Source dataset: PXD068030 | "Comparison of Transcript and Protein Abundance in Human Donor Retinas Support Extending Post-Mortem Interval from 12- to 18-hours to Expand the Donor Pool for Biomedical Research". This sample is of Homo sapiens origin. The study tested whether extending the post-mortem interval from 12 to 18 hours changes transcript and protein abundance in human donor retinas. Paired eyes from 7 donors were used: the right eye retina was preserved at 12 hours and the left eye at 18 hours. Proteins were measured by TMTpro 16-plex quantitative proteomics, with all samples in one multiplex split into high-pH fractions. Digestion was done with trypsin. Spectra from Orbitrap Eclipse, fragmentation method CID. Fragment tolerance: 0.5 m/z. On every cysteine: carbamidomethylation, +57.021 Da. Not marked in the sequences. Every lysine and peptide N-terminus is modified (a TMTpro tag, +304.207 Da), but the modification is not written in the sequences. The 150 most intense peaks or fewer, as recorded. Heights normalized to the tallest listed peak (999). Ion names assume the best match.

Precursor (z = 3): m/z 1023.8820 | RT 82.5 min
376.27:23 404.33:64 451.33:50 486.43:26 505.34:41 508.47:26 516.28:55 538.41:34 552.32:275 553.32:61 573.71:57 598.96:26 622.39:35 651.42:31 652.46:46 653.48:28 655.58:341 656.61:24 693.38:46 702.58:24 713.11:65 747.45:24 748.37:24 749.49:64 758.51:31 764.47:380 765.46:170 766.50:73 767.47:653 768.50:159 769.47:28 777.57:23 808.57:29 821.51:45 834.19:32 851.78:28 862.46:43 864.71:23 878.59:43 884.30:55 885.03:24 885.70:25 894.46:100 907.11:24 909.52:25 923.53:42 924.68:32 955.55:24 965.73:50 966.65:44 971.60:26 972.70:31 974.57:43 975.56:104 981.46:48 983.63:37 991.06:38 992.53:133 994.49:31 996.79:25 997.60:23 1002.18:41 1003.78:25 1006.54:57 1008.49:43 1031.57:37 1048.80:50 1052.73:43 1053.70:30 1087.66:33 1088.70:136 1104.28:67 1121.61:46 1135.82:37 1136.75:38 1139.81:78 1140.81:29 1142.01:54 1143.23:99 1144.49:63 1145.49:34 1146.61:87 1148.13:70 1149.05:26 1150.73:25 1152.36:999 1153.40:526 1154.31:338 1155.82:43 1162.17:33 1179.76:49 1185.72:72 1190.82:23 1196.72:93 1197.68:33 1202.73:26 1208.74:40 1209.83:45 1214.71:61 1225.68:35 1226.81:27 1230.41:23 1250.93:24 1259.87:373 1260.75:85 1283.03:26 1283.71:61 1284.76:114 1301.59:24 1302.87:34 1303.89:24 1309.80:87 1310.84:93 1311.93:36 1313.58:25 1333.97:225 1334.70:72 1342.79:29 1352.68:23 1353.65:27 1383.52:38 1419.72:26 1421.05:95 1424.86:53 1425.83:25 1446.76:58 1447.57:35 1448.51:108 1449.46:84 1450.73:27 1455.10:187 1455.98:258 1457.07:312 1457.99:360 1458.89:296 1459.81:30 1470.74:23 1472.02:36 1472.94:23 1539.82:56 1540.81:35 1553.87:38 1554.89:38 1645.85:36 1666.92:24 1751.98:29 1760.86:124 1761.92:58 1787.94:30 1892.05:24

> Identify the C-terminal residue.
Arginine, R.

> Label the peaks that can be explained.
{"376.27": "a1", "404.33": "b1", "451.33": "y3", "505.34": "b2", "552.32": "y4", "553.32": "y4 isotope", "652.46": "b3", "655.58": "y8 2+", "764.47": "y6", "765.46": "y6 isotope", "767.47": "b4", "768.50": "b4 isotope", "1143.23": "y17-H2O 2+", "1152.36": "y17 2+", "1196.72": "y7", "1197.68": "y7 isotope", "1259.87": "b17 2+", "1284.76": "b9-H2O", "1309.80": "y8", "1333.97": "y20 2+", "1424.86": "y9", "1425.83": "y9 isotope", "1448.51": "b20 2+", "1553.87": "y10", "1554.89": "y10 isotope", "1645.85": "b12", "1666.92": "y11", "1760.86": "b13", "1761.92": "b13 isotope"}

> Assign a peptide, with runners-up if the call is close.
VTFDPTSSYTLEDLKPDTLYR [almost certain]

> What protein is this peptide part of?
Receptor-type tyrosine-protein phosphatase F (PTPRF, P10586), residues 559 to 579.

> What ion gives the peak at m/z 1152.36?
The signal at m/z 1152.36 is annotated y17 2+: the last 17 residues (PTSSYTLEDLKPDTLYR), charge 2+.

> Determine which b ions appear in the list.
b1, b2, b3, b4, b12, b13, b17 and b20.

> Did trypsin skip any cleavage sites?
It has none.